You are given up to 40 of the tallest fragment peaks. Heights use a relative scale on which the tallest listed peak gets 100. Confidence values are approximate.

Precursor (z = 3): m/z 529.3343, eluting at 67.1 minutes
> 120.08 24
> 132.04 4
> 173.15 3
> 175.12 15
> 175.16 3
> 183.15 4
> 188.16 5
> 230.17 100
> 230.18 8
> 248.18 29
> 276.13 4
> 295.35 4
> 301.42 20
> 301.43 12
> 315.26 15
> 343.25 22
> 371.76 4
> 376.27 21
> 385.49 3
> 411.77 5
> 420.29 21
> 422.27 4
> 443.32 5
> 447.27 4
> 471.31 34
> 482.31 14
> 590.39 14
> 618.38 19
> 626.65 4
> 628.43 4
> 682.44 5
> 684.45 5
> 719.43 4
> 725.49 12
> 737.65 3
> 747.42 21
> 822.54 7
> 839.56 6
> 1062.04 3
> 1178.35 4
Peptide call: [TMT6plex]-LQFEPPLRK[TMT6plex], near certain, 99%
Modified residues: a TMT 6/10/11-plex tag on the N-terminus and a TMT 6/10/11-plex tag on K9
Formula: C69[13C]8H126N16[15N]2O17
Calculated monoisotopic mass: 1584.9757 Da
Precursor mass error: +3.4 ppm
Backbone bonds with an ion: 6 of 8
Protein's organism: Mus musculus
Observed mass: 1584.981 Da
Residues the ladder does not order: P6-R8
Peaks accounted for:
376.27,y1
371.76,y4++
839.56,y5
420.29,y5++
343.25,b1
471.31,b2
618.38,b3
747.42,b4
628.43,y3-NH3
725.49,y4-NH3
822.54,y5-NH3
411.77,y5-NH3++
315.26,a1
443.32,a2
590.39,a3
719.43,a4
276.13,int QF
120.08,imm(F)
230.17,intact tag

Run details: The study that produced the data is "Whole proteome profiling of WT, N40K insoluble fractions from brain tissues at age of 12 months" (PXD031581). The origin of the sample is Mus musculus. Hippocampus extracted with RIPA; insoluble pellet in 8 M urea/2% SDS, in-gel digestion, TMT labeling, basic pH RP-HPLC into 80 fractions, 2.5 h C18 nanoLC gradient, Q Exactive HF data-dependent MS/MS. Recorded for this sample: run type: fraction series; material: hippocampus; time: 12 months of age; extract: RIPA-insoluble fraction (8 M urea, 2% SDS); tmt mix: wild type and N40K transgenic; fraction: 29. The digest was prepared with trypsin. The instrument in this experiment was Q Exactive HF; ions were fragmented by HCD.